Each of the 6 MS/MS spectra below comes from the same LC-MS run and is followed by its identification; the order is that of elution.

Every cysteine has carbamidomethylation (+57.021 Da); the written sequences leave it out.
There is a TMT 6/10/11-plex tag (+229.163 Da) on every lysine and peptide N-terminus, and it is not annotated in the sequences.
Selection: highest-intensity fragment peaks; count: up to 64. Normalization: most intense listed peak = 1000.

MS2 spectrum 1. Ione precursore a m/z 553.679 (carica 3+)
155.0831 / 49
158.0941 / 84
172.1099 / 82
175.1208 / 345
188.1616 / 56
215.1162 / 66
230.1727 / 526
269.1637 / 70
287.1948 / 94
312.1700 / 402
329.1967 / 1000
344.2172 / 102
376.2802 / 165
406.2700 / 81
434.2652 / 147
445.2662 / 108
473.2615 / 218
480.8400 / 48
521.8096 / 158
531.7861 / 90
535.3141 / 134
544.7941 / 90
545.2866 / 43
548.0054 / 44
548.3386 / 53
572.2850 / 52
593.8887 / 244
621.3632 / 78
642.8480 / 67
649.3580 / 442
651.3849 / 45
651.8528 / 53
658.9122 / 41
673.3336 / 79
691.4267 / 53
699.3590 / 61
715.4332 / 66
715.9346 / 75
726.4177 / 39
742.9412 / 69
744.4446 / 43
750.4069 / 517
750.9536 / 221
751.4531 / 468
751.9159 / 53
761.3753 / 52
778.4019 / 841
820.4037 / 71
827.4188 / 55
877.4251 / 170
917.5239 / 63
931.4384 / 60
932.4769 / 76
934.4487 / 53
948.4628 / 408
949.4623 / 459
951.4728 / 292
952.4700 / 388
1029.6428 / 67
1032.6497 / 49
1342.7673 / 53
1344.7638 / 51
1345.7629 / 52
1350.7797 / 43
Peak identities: 376.2802 [y1 +K]; 480.8400 [y4 2+ +QVK]; 593.8887 [y6 2+ +PE]; 344.2172 [b1 +N]; 473.2615 [b2 +E]; 699.3590 [b4 +PE]; 827.4188 [b5 +Q]; 445.2662 [a2]; 548.0054 [parent-NH3 3+]; 230.1727 [cleaved tag]; 548.3386 [parent-NH3 3+ isotope]
Best candidate: NEPEQVKK
Confidence: probable
Modified residues: only the fixed ones
Calculated monoisotopic mass: 1657.9972 Da
Bonds covered: 5 of 7
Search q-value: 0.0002
Protein match: GMP synthase [glutamine-hydrolyzing] (guaA, B8FNW7)
Stretches of unproven order: P3-E4, V6-K7
Likely also present: GFTNEPGR, charge 2, m/z 553.80; its peaks: 175.1208 [y1]; 329.1967 [y3]; 434.2652 [b2]; 535.3141 [b3]; 572.2850 [y5]; 649.3580 [b4]; 673.3336 [y6]; 778.4019 [b5]; 820.4037 [y7]; 932.4769 [b7]

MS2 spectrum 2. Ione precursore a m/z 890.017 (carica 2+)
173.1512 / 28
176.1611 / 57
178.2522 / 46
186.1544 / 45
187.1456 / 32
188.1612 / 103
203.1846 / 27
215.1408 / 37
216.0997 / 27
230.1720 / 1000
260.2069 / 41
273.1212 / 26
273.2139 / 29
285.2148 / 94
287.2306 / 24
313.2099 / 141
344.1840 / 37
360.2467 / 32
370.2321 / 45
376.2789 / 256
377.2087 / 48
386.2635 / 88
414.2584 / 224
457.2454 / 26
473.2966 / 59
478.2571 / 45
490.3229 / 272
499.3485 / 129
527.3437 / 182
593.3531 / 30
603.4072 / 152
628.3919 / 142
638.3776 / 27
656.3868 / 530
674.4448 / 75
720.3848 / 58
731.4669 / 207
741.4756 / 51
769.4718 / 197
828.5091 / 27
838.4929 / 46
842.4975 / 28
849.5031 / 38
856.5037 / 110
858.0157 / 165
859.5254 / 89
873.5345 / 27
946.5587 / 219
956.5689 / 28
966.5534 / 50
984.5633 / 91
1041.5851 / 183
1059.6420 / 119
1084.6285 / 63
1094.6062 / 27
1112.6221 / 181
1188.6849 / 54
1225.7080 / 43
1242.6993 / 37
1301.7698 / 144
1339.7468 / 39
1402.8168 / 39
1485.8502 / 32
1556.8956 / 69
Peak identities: 376.2789 [y1 +K]; 490.3229 [y2 +N]; 603.4072 [y3 +L]; 674.4448 [y4 +A]; 731.4669 [y5 +G]; 859.5254 [y6 +Q]; 946.5587 [y7 +S]; 1059.6420 [y8 +L]; 1188.6849 [y9 +E]; 1301.7698 [y10 +L]; 1402.8168 [y11 +T]; 377.2087 [b1 +M[Oxidation]]; 478.2571 [b2 +T]; 720.3848 [b4 +LE]; 473.2966 [y2-NH3]; 842.4975 [y6-NH3]; 414.2584 [b2-CH4SO]; 527.3437 [b3-CH4SO]; 656.3868 [b4-CH4SO]; 769.4718 [b5-CH4SO]; 856.5037 [b6-CH4SO]; 984.5633 [b7-CH4SO]; 1041.5851 [b8-CH4SO]; 1112.6221 [b9-CH4SO]; 1225.7080 [b10-CH4SO]; 1339.7468 [b11-CH4SO]; 858.0157 [parent-CH4SO 2+]; 273.1212 [SQG internal]; 344.1840 [TLE internal]; 230.1720 [cleaved tag]
Best candidate: M[Oxidation]TLELSQGALNK
Confidence: confident
Modified residues: oxidation on M1
Calculated monoisotopic mass: 1778.0014 Da
Bonds covered: 11 of 11
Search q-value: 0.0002
Protein match: Chaperone protein ClpB (clpB, B8FXB9)
Stretches of unproven order: none

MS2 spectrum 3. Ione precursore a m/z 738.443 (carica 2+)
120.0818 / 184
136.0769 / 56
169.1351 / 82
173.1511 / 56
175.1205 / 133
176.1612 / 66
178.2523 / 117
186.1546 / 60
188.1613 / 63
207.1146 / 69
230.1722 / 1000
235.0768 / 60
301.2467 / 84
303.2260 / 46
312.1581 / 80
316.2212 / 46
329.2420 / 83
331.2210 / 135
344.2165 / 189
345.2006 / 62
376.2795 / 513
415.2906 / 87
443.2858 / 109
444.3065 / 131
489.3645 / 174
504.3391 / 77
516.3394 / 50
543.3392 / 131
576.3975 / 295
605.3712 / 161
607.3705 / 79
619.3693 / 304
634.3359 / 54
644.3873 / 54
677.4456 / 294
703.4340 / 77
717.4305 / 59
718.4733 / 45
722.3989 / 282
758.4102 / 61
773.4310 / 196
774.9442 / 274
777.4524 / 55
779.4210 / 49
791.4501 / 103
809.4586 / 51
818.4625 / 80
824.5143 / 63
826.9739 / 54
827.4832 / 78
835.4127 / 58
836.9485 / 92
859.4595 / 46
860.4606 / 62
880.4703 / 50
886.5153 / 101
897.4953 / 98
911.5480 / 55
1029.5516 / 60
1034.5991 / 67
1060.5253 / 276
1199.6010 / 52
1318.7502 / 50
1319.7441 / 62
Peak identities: 376.2795 [y1 +K]; 504.3391 [y2 +Q]; 718.4733 [y4 +TI]; 344.2165 [b1 +N]; 443.2858 [b2 +V]; 758.4102 [b4 +WE]; 859.4595 [b5 +T]; 316.2212 [a1]; 415.2906 [a2]; 230.1722 [cleaved tag]
Best candidate: NVWETIQK
Confidence: probable
Modified residues: only the fixed ones
Calculated monoisotopic mass: 1474.8550 Da
Bonds covered: 6 of 7
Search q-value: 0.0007
Protein match: ABC transporter related (Dhaf_3238, B8G1K4)
Stretches of unproven order: W3-E4
Likely also present: VVDTEIIRPQSNPFSQR, charge 3, m/z 739.08; its peaks: 175.1205 [y1]; 543.3392 [b3]; 634.3359 [y5]; 644.3873 [b4]; 773.4310 [b5]; 835.4127 [y7]; 886.5153 [b6]; 1060.5253 [y9]

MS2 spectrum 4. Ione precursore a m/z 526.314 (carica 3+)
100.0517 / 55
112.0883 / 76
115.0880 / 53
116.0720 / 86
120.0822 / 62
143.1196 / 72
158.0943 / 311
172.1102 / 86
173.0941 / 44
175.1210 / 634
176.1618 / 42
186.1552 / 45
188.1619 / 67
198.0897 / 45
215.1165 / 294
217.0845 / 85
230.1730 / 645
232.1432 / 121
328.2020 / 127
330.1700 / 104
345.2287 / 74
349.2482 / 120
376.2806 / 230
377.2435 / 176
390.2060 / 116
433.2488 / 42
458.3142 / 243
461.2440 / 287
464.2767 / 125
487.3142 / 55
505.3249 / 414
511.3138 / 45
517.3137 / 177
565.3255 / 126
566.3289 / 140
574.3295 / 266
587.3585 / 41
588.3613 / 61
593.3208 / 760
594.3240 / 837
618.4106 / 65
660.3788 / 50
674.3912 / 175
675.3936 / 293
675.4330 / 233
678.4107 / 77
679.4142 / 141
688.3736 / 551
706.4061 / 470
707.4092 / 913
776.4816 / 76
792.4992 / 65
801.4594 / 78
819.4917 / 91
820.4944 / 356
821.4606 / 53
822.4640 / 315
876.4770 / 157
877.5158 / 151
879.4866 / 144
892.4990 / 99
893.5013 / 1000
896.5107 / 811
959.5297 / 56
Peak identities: 376.2806 [y1 +K]; 505.3249 [y2 +E]; 618.4106 [y3 +I]; 675.4330 [y4 +G]; 776.4816 [y5 +T]; 390.2060 [b1 +C]; 461.2440 [b2 +A]; 574.3295 [b3 +L]; 688.3736 [b4 +N]; 801.4594 [b5 +L]; 959.5297 [b7 +TG]; 487.3142 [y2-H2O]; 433.2488 [a2]; 660.3788 [a4]; 230.1730 [cleaved tag]
Best candidate: CALNLTGIEK
Confidence: confident
Modified residues: only the fixed ones
Calculated monoisotopic mass: 1575.9060 Da
Bonds covered: 9 of 9
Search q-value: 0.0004
Protein match: Selenocysteine-specific elongation factor (Dhaf_4266, B8FUK1)
Stretches of unproven order: none
Likely also present: FSELLGR, charge 2, m/z 525.82; its peaks: 175.1210 [y1]; 232.1432 [y2]; 345.2287 [y3]; 458.3142 [y4]; 464.2767 [b2]; 587.3585 [y5]; 593.3208 [b3]; 674.3912 [y6]; 706.4061 [b4]; 819.4917 [b5]

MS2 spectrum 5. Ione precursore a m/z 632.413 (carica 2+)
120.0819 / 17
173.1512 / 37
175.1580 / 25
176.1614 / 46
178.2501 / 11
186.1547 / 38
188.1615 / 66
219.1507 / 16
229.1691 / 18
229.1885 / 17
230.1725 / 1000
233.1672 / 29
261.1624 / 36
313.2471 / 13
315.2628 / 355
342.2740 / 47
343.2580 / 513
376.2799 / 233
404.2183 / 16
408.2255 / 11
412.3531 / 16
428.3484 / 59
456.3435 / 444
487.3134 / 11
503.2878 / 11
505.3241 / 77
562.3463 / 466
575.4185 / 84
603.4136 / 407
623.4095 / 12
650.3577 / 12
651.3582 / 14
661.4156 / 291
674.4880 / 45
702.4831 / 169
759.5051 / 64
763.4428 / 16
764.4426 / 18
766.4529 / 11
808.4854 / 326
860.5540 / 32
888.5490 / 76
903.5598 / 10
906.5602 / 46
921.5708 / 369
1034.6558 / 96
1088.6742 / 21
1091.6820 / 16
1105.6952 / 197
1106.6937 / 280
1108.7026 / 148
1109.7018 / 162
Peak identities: 376.2799 [y1 +K]; 505.3241 [y2 +E]; 562.3463 [y3 +G]; 661.4156 [y4 +V]; 808.4854 [y5 +F]; 921.5708 [y6 +L]; 343.2580 [b1 +I]; 456.3435 [b2 +L]; 603.4136 [b3 +F]; 702.4831 [b4 +V]; 759.5051 [b5 +G]; 888.5490 [b6 +E]; 487.3134 [y2-H2O]; 903.5598 [y6-H2O]; 315.2628 [a1]; 428.3484 [a2]; 575.4185 [a3]; 674.4880 [a4]; 860.5540 [a6]; 623.4095 [parent-H2O 2+]; 233.1672 [LF-CO internal]; 261.1624 [LF internal]; 120.0819 [immonium F]; 230.1725 [cleaved tag]
Best candidate: ILFVGEK
Confidence: confident
Modified residues: only the fixed ones
Calculated monoisotopic mass: 1262.8004 Da
Bonds covered: 6 of 6
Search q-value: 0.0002
Protein match: 5-methylthioadenosine/S-adenosylhomocysteine deaminase (mtaD, B8FRL9)
Stretches of unproven order: none

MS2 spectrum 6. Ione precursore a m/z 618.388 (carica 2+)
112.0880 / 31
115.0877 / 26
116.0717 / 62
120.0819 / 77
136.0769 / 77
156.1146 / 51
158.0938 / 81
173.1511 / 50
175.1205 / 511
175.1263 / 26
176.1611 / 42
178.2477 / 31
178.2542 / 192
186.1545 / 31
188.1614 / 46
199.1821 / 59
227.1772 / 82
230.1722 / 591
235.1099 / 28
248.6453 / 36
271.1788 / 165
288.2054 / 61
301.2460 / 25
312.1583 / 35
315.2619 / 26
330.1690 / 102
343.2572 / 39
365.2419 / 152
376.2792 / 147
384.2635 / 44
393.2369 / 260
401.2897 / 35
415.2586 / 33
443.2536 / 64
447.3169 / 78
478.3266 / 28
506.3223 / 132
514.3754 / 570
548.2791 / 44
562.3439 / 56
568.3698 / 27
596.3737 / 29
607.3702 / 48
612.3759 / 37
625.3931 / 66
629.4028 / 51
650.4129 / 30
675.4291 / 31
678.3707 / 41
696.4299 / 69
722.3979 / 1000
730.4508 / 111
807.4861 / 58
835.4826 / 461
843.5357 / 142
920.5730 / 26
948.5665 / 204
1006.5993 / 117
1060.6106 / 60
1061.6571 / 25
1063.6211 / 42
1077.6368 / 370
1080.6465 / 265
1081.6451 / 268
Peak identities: 175.1205 [y1 +R]; 288.2054 [y2 +I]; 401.2897 [y3 +I]; 514.3754 [y4 +L]; 629.4028 [y5 +D]; 730.4508 [y6 +T]; 843.5357 [y7 +I]; 393.2369 [b1 +Y]; 506.3223 [b2 +I]; 607.3702 [b3 +T]; 722.3979 [b4 +D]; 835.4826 [b5 +L]; 948.5665 [b6 +I]; 1061.6571 [b7 +I]; 158.0938 [y1-NH3]; 271.1788 [y2-NH3]; 384.2635 [y3-NH3]; 612.3759 [y5-NH3]; 365.2419 [a1]; 478.3266 [a2]; 807.4861 [a5]; 920.5730 [a6]; 199.1821 [LI-CO internal]; 227.1772 [LI internal]; 312.1583 [ITD-H2O internal]; 330.1690 [ITD internal]; 443.2536 [ITDL internal]; 112.0880 [immonium R-NH3]; 136.0769 [immonium Y]; 230.1722 [cleaved tag]
Best candidate: YITDLIIR
Confidence: confident
Modified residues: only the fixed ones
Calculated monoisotopic mass: 1234.7488 Da
Bonds covered: 7 of 7
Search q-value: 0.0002
Protein match: pPIWI-RE three-gene island domain-containing protein (Dhaf_0646, B8FVS5)
Stretches of unproven order: none

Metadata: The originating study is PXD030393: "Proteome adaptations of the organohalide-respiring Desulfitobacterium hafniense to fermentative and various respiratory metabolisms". This sample is of Desulfitobacterium hafniense DCB-2 origin. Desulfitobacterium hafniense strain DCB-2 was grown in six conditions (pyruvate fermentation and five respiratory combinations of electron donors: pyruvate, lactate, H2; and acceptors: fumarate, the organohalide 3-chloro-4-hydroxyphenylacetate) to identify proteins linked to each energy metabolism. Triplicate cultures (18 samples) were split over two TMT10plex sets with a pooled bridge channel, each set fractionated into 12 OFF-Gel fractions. Proteolysis was carried out with trypsin. Setup: Orbitrap Fusion Lumos, HCD.